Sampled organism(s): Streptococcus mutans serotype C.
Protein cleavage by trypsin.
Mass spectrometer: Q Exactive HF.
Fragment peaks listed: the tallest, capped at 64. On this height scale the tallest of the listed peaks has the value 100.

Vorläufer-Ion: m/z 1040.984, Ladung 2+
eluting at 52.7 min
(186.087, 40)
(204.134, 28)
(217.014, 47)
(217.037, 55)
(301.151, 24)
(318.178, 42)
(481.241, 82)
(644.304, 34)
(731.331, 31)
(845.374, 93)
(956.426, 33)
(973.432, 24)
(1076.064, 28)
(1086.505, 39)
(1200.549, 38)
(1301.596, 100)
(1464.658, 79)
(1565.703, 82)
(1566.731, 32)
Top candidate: GQSATATYTNLQNSYYNGK [very strong]
Intensity explained: 83%
Marked peaks: 186.087 is b2, 204.134 is y2, 301.151 is y3-NH3, 318.178 is y3, 481.241 is y4, 644.304 is y5, 731.331 is y6, 845.374 is y7, 956.426 is y8-NH3, 973.432 is y8, 1086.505 is y9, 1200.549 is y10, 1301.596 is y11, 1464.658 is y12, 1565.703 is y13